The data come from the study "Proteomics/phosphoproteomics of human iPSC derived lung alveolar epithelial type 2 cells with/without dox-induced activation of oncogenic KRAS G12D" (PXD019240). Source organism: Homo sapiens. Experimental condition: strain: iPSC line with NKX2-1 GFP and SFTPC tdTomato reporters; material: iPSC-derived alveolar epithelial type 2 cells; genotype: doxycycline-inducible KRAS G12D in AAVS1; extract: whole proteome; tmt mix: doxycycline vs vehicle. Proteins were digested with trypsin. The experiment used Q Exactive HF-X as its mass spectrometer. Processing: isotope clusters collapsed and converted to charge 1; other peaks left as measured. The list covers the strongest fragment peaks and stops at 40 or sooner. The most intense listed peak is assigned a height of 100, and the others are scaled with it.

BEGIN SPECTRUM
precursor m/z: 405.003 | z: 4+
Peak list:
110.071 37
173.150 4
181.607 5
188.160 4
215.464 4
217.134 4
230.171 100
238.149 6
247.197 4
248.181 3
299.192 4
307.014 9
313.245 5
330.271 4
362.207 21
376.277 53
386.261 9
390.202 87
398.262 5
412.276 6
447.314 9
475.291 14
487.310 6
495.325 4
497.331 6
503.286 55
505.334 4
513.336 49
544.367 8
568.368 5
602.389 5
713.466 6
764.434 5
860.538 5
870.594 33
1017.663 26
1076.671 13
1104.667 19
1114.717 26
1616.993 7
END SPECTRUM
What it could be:
1) [TMT6plex]-C[Carbamidomethyl]LPFK[TMT6plex]HK[TMT6plex] - firm
Theoretical neutral mass: 1615.9841 Da
Explained intensity: 81%
Bond coverage: 6 of 6
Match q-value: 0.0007
Source protein: Cytosolic iron-sulfur assembly component 2A (CIAO2A, Q9H5X1)
Location: 107-113
Observed mass: 1615.983 Da
Order not shown by the fragments: none
Labelled peaks: 376.277 y1, 513.336 y2, 870.594 y3, 1017.663 y4, 1114.717 y5, 390.202 b1, 503.286 b2, 1104.667 b5, 495.325 y2-H2O, 362.207 a1, 475.291 a2, 1076.671 a5, 1616.993 p, 505.334 internal FK[TMT6plex], 602.389 internal PFK[TMT6plex], 110.071 imm H, 230.171 tag ion